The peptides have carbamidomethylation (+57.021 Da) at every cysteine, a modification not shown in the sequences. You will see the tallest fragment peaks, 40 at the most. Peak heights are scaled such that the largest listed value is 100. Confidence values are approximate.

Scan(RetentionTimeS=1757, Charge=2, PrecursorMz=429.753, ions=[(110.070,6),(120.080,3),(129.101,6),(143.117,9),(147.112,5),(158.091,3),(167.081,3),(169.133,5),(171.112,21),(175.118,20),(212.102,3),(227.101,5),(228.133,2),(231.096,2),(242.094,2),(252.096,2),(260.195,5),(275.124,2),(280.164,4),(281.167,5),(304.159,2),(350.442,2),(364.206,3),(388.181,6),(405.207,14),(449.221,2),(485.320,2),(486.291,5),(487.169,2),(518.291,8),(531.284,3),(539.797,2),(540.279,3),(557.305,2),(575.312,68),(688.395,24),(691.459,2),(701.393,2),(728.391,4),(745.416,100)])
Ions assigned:
y1 +R: 175.118
y2 +E: 304.159
y3 +T: 405.207
y4 +L: 518.291
y5 +G: 575.312
y6 +L: 688.395
y7 +G: 745.416
b2 +IG: 171.112
y1-NH3: 158.091
y3-NH3: 388.181
y5-H2O: 557.305
y7-NH3: 728.391
y7-H2O²⁺: 364.206
a2: 143.117
int. GLG: 228.133
int. TE: 231.096
Peptide matches:
1. IGLGLTER (99%)
Modifications: none
Calculated monoisotopic mass: 857.4971 Da
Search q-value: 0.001
From protein: Short-chain dehydrogenase/reductase SDR (Fjoh_4279, A5FBX8)
Species: Flavobacterium johnsoniae
Cleavage: one end was not made by the enzyme
Order taken from the database: none

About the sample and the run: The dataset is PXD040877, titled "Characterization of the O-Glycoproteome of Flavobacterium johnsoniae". Sample organism: Flavobacterium johnsoniae UW101. Sample conditions: strain: UW101; material: soluble fraction; extract: SDS-PAGE gel bands, trypsin digest. The enzyme used for digestion was trypsin. MS instrument: Orbitrap Fusion Lumos.